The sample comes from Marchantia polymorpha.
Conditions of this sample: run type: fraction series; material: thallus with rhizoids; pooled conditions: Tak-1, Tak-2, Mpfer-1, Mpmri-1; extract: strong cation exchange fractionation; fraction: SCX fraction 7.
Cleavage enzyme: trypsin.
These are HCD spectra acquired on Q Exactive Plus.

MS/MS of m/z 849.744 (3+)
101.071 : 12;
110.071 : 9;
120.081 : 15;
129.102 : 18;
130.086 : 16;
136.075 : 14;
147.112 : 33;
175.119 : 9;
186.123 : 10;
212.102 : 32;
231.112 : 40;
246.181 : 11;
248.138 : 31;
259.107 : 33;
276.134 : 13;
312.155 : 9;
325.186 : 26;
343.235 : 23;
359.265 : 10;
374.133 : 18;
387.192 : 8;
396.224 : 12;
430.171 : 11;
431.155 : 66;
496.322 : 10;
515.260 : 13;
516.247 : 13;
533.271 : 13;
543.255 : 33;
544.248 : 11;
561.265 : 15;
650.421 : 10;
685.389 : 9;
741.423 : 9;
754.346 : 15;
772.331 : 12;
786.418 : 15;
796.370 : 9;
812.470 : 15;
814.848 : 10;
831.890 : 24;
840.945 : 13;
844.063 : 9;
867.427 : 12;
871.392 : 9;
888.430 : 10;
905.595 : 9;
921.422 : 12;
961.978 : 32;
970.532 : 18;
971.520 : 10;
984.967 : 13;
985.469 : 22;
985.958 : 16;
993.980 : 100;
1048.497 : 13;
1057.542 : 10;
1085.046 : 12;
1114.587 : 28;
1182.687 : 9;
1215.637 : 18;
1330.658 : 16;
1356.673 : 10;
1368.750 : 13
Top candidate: QFDGLPNIANM(+15.99)DTGSGTSTQHLVK
Match confidence: 99%
Other contenders: nothing close
Explained intensity: 67% | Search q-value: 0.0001 | From protein: Ran guanine nucleotide release factor (AXG93_2584s1440, A0A176VGS7) | Position in protein: 141-164 | Measured neutral mass: 2546.210 Da | Order not shown by the fragments: Q1-F2, D3-L5, P6-N7, N10-M11, G14-S15, G16-Q20
Fragment ions:
mz,ion
101.071,a1+
110.071,imm(H)
120.081,imm(F)
129.102,y1-H2O+
130.086,y1-NH3+
147.112,y1+
212.102,int(PN)
246.181,y2+
248.138,a2+
259.107,b2-NH3+
276.134,b2+
325.186,int(LPN)
359.265,y3+
374.133,b3-NH3+
396.224,int(PNIA)
430.171,b4-H2O+
431.155,b4-NH3+
496.322,y4+
533.271,a5+
543.255,b5-H2O+
561.265,b5+
754.346,b7-H2O+
796.370,y15++
831.890,y16++
844.063,prec-NH3+++
867.427,b8-H2O+
888.430,y17++
961.978,y19-CH4SO++
970.532,y9+
984.967,y19-H2O++
985.469,y19-NH3++
993.980,y19++
1114.587,y11+
1215.637,y12+
1330.658,y13+